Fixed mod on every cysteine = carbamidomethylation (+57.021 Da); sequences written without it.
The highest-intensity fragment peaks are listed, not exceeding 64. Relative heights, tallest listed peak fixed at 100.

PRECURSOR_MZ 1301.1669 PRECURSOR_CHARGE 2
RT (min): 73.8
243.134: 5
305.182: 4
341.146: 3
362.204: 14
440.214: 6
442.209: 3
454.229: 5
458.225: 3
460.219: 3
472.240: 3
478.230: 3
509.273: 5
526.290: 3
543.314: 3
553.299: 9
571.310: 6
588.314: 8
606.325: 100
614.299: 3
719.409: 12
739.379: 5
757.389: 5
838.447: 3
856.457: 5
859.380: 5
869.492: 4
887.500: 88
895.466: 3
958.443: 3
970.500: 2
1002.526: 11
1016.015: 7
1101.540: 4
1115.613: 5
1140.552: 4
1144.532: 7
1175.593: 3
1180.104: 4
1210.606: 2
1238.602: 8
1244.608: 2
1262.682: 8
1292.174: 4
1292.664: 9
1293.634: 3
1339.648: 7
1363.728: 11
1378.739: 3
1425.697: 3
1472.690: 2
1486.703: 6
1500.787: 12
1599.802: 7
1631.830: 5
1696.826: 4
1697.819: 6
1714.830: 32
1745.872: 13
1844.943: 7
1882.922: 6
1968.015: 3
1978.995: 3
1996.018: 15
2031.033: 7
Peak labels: 305.182 [y3], 362.204 [y4], 509.273 [y5], 606.325 [y6], 719.409 [y7], 887.500 [y9], 1002.526 [y10], 1115.613 [y11], 1262.682 [y12], 1363.728 [y13], 1500.787 [y14], 1631.830 [y15], 1745.872 [y16], 1844.943 [y17], 2031.033 [y18], 1016.015 [y18++], 1180.104 [y22++], 243.134 [b2], 472.240 [b5], 571.310 [b6], 757.389 [b7], 856.457 [b8], 970.500 [b9], 1101.540 [b10], 1238.602 [b11], 1339.648 [b12], 1599.802 [b14], 1714.830 [b15], 1882.922 [b17], 1996.018 [b18], 588.314 [y6-H2O], 869.492 [y9-H2O], 454.229 [b5-H2O], 553.299 [b6-H2O], 739.379 [b7-H2O], 838.447 [b8-H2O], 1696.826 [b15-H2O], 543.314 [a6], 1210.606 [a11], 1968.015 [a18], 460.219 [internal-PFGGT], 1697.819 [b15-H2O isotope]
Possible identities: {"IEAGTVWVNMHTFLDPALPFGGTK": "very strong"}
Chemical formula: C121H181N29O33S
Calculated monoisotopic mass: 2600.3097 Da
Explained intensity: 85%
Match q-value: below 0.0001
Protein: Aldehyde dehydrogenase family protein (GPY51_15610, A0A6L9JTV6)
Taxon: Photorhabdus laumondii
Precursor neutral mass: 2600.319 Da

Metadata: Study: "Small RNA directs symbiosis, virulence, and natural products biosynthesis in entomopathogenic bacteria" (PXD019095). The sample originates from Photorhabdus laumondii. Cell pellets lysed in deoxycholate buffer, reduced with TCEP, alkylated with chloroacetamide, trypsin digested, desalted on C18 spin columns; nanoLC C18 30 min gradient on Q Exactive Plus, label-free quantification. Cleaved with trypsin.